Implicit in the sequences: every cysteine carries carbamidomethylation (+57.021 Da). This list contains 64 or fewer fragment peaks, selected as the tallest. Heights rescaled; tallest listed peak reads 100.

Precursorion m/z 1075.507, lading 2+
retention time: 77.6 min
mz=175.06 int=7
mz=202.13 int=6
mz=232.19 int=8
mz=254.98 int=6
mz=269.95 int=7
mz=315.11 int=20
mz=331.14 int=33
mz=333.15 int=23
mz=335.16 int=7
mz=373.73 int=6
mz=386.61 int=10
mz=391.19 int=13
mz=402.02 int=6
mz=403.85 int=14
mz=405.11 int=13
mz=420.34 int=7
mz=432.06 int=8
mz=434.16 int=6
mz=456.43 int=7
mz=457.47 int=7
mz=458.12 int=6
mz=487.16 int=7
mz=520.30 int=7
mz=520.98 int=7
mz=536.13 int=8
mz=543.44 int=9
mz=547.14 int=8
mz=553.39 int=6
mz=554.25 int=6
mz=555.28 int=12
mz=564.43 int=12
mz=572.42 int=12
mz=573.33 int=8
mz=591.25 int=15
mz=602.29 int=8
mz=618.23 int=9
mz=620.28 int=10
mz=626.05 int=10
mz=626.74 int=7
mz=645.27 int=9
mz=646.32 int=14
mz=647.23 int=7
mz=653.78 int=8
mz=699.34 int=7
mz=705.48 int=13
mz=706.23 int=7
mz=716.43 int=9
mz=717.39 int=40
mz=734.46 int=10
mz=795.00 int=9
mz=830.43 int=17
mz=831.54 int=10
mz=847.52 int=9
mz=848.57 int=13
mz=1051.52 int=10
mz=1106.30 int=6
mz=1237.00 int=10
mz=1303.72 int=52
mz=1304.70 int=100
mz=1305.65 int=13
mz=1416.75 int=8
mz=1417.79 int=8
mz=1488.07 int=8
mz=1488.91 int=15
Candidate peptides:
  NSMACVALPTCGLALAESER (prob. 99%)
Monoisotopic mass: 2148.9966 Da
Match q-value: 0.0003
Protein: Sulfite reductase [NADPH] hemoprotein beta-component (cysI, A9W4X6)
Protein positions: 465-484
Residues whose order the peaks leave open: N1-S2, A4-C5, V6-A7, P9-T10, C11-L15, S18-E19
Labelled peaks: {"y1": 175.06, "b2": 202.13, "b3-H2O": 315.11, "b3": 333.15, "y3": 391.19, "y4": 520.30, "a5": 536.13, "b5-NH3": 547.14, "y10(2+)": 553.39, "b5": 564.43, "y5": 591.25, "b6-H2O": 645.27, "b6-NH3": 646.32, "b6-NH3+i": 647.23, "a7": 706.23, "b7-H2O": 716.43, "b7-NH3": 717.39, "b7": 734.46, "b8-NH3": 830.43, "b8-NH3+i": 831.54, "b8": 847.52, "y12": 1303.72, "y13": 1416.75, "y13+i": 1417.79}

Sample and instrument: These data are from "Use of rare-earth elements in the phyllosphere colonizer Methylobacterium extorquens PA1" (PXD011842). Organism of origin: Methylorubrum extorquens PA1. Sample conditions: strain: PA1; material: bacterial cells. Proteins were subjected to digestion with trypsin. Fragmentation by HCD; spectra measured on Orbitrap Fusion. MS2 resolution: low (0.5 m/z tolerance).